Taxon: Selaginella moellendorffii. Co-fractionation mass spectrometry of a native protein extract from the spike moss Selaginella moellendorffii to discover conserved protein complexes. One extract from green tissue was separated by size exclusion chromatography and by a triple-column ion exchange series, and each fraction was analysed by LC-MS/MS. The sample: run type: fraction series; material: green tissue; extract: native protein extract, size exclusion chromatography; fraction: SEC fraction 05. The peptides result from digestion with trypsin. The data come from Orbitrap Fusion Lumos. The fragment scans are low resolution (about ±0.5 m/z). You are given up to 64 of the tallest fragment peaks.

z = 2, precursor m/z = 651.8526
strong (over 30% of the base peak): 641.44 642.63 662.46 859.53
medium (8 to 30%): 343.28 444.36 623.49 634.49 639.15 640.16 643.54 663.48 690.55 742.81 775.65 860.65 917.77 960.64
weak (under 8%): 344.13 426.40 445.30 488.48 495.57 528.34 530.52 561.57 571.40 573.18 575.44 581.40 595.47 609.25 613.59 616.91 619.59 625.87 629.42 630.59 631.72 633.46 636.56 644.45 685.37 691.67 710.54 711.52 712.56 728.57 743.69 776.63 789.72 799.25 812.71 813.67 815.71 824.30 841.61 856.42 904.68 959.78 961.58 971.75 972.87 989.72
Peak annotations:
| m/z | ion |
|---|---|
| 488.48 | y4 |
| 595.47 | b6-H2O |
| 613.59 | b6 |
| 619.59 | y5 |
| 690.55 | y6 |
| 691.67 | y6 M+1 |
| 789.72 | y7 |
| 989.72 | y9 |
Leading candidate: EALEAVAMELVK
Reliability: 0.95
Elemental formula: C57H99N13O19S
Calculated mass: 1301.6901 Da
Matched intensity: 8%
Source protein: Cyanobacterial aminoacyl-tRNA synthetase CAAD domain-containing protein (SELMODRAFT_423707, D8SMM1)
Protein positions: 230-241
Protein's organism: Selaginella moellendorffii
Order taken from the database: E1-L3, E4-A5, E9-K12